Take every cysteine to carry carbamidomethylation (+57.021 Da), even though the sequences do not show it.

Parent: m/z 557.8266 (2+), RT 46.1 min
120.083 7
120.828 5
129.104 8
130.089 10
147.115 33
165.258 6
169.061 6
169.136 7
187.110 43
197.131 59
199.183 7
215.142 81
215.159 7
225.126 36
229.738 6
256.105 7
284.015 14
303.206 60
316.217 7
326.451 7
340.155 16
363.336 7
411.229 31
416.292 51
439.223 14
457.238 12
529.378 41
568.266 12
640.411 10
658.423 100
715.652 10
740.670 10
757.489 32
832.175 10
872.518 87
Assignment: ELDVQ[+0.9840]IIGVK
Confidence: firm
Other candidates: -
Error: +9.4 ppm
Protein match: Antizyme inhibitor 1 (AZIN1, O14977)
Residues whose order the peaks leave open: E1-L2, G8-V9
Marked peaks: 129.10 -> y1-18, 130.09 -> y1-17, 147.12 -> y1, 215.14 -> a2, 225.13 -> b2-18, 303.21 -> y3, 340.16 -> b3-18, 416.29 -> y4, 439.22 -> b4-18, 457.24 -> b4, 529.38 -> y5, 568.27 -> b5-18, 658.42 -> y6, 757.49 -> y7, 872.52 -> y8

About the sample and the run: Biological source: Homo sapiens. The protease used was trypsin. Fragmentation = HCD.